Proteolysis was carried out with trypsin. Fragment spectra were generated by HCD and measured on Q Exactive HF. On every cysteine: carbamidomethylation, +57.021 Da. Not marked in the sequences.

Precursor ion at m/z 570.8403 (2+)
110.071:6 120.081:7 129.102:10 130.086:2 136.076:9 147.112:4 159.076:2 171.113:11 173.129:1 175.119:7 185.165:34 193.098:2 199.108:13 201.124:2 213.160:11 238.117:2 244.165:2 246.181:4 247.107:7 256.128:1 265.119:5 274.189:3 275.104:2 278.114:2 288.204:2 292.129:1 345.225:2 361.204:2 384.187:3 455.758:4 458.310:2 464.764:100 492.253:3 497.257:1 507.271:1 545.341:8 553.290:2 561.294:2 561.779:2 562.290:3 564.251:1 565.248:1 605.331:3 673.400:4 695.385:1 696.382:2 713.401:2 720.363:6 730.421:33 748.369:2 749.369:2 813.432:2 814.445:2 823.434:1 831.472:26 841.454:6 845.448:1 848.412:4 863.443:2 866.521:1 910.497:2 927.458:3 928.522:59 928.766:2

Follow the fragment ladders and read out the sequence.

At charge 2+, a precursor m/z of 570.8403 gives a neutral mass of 1139.666 Da.

y series, read from the C-terminus, starting from water plus a proton (19.018):
y1 175.119: +156.101 = R
y2 274.189: +99.070 = V
y3 345.225: +71.036 = A
y4 458.310: +113.085 = L/I
y5 545.341: +87.031 = S
y6 673.400: +128.059 = Q
y7 730.421: +57.021 = G
y8 831.472: +101.051 = T
y9 928.522: +97.050 = P
Remaining mass between the last y ion and MH+: 212.15 = perhaps L/I + V (order unknown)

Combined: [gap 212.15]PTGQSLAVR. These steps give only the mass of each gap. Leu and Ile weigh the same, so both are written L.

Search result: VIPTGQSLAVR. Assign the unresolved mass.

Gap 212.15 -> VI (212.152)
Calculated mass 1139.666 Da; observed 1139.666 Da.

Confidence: near certain
Fragment assignments: 175.119 is y1 | 274.189 is y2 | 345.225 is y3 | 458.310 is y4 | 545.341 is y5 | 673.400 is y6 | 730.421 is y7 | 831.472 is y8 | 928.522 is y9 | 464.764 is y9^2+ | 213.160 is b2 | 713.401 is y7-NH3 | 814.445 is y8-NH3 | 455.758 is y9-H2O^2+ | 185.165 is a2 | 159.076 is int(TG) | 171.113 is int(AV) | 173.129 is int(SL-CO) | 199.108 is int(PT) | 201.124 is int(SL) | 238.117 is int(PTG-H2O) | 256.128 is int(PTG) | 384.187 is int(PTGQ)